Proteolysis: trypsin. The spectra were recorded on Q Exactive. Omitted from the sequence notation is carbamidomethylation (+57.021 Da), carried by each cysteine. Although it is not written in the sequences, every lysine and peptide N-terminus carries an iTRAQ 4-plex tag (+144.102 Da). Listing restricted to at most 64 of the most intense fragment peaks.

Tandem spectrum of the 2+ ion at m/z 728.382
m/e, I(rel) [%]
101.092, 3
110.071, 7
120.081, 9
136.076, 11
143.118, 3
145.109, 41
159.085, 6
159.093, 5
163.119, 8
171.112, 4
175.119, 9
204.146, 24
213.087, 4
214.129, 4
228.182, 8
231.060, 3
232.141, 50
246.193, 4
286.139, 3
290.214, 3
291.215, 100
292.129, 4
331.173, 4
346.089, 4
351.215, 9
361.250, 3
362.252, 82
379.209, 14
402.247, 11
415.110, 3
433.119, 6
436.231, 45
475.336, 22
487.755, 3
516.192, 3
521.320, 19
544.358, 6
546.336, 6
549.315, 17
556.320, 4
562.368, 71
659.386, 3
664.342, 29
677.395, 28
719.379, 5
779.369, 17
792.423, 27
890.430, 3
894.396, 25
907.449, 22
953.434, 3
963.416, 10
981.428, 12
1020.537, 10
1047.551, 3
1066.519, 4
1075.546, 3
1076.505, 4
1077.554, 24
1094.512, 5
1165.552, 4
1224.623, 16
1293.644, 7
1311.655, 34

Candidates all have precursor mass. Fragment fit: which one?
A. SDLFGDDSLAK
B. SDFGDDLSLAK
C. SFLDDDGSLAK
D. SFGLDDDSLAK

Which one? D, SFGLDDDSLAK.

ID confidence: high, 99%
Fragment matches:
| m/z | ion |
|---|---|
| 291.22 | y1 |
| 362.25 | y2 |
| 475.34 | y3 |
| 562.37 | y4 |
| 677.40 | y5 |
| 792.42 | y6 |
| 907.45 | y7 |
| 1020.54 | y8 |
| 1077.55 | y9 |
| 1224.62 | y10 |
| 232.14 | b1 |
| 379.21 | b2 |
| 436.23 | b3 |
| 549.32 | b4 |
| 664.34 | b5 |
| 779.37 | b6 |
| 894.40 | b7 |
| 981.43 | b8 |
| 1094.51 | b9 |
| 1165.55 | b10 |
| 544.36 | y4-H2O |
| 659.39 | y5-H2O |
| 890.43 | y7-NH3 |
| 963.42 | b8-H2O |
| 1076.51 | b9-H2O |
| 204.15 | a1 |
| 351.22 | a2 |
| 521.32 | a4 |
| 953.43 | a8 |
| 1066.52 | a9 |
| 719.38 | precursor-H2O++ |
| 143.12 | internal-GL-CO |
| 171.11 | internal-GL |
| 231.06 | internal-DD |
| 286.14 | internal-GLD |
| 346.09 | internal-DDD |
| 433.12 | internal-DDDS |
| 120.08 | imm(F) |
| 145.11 | tag ion |